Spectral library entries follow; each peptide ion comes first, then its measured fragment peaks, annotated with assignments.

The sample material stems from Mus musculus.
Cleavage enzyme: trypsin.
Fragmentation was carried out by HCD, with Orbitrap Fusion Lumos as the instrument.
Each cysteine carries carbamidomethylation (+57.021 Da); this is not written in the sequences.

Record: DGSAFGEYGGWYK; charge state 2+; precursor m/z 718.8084
110.071[3]
120.081[23] (imm F)
129.102[8] (y1-H2O)
130.086[6] (y1-NH3)
131.081[3] (internal-SA-CO)
136.076[15] (imm Y)
145.061[4] (a2)
147.113[11] (y1)
159.076[4] (internal-SA)
159.092[7] (imm W)
173.056[16] (b2)
175.119[7]
191.118[8]
198.087[5]
199.181[5]
205.097[3] (internal-FG)
214.082[6]
224.066[5]
227.175[4]
232.093[9] (a3)
242.077[58] (b3-H2O)
260.088[34] (b3)
260.139[4]
275.103[3]
285.120[7]
288.134[6]
290.146[4]
295.104[4]
301.130[5] (internal-GGW)
310.176[18] (y2)
313.114[40] (b4-H2O)
331.125[13] (b4)
334.140[7] (internal-FGE)
344.124[5]
362.134[10]
415.161[7]
417.703[6]
432.188[4]
436.199[5]
460.183[4] (b5-H2O)
496.256[9] (y3)
553.276[8] (y4)
610.298[24] (y5)
622.263[5]
650.255[6]
706.434[6]
737.347[6]
769.327[3]
773.361[32] (y6)
797.327[4]
834.399[16]
848.378[4]
902.406[12] (y7)
908.536[6]
909.926[4]
941.417[4] (y8-H2O)
958.455[18]
959.425[100] (y8)
962.462[4]
1024.517[4]
1106.495[60] (y9)
1149.575[6]
1177.530[13] (y10)
1210.615[6]
ID confidence: very strong, 99%